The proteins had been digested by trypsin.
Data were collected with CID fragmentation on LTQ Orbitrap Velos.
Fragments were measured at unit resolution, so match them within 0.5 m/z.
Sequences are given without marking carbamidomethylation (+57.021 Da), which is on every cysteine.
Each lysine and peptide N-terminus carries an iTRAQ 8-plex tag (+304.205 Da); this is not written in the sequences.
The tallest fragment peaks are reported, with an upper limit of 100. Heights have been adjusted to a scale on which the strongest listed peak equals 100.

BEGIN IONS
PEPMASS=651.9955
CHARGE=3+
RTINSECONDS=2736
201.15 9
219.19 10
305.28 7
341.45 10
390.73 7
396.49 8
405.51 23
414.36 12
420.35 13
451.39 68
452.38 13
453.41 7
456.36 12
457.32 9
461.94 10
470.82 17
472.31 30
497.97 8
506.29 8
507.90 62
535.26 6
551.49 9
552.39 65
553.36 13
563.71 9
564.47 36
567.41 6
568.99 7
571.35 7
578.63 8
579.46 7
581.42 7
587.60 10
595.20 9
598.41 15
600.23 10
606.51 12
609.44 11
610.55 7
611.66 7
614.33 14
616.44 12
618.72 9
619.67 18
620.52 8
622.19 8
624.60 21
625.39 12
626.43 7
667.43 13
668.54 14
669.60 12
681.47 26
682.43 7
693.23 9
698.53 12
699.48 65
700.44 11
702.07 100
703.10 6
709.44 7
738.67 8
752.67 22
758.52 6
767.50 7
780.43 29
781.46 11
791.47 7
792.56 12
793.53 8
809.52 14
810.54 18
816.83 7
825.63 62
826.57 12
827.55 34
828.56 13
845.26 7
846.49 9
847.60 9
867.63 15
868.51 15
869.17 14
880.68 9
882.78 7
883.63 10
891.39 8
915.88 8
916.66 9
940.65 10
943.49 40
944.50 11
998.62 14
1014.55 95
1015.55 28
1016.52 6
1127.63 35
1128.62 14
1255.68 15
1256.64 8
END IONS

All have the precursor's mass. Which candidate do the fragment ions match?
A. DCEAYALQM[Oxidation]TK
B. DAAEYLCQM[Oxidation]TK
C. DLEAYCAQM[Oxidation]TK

A. How many b and y ions match? 17 for A, 9 for B and 10 for C.

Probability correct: 90%
Fragment matches: [(414.36, "y4^2"), (420.35, "b1"), (451.39, "y1"), (452.38, "y1+i"), (470.82, "y5^2"), (472.31, "b5^2"), (506.29, "y6^2"), (507.90, "b6^2"), (552.39, "y2"), (553.36, "y2+i"), (564.47, "b7^2"), (681.47, "y3-H2O or a3"), (699.48, "y3"), (700.44, "y3+i"), (702.07, "b9^2"), (709.44, "b3"), (752.67, "b10^2"), (780.43, "b4"), (781.46, "b4+i"), (809.52, "y4-H2O"), (810.54, "y4-NH3"), (827.55, "y4"), (828.56, "y4+i"), (940.65, "y5"), (943.49, "b5"), (944.50, "b5+i"), (1014.55, "b6"), (1015.55, "b6+i"), (1127.63, "b7"), (1128.62, "b7+i"), (1255.68, "b8"), (1256.64, "b8+i")]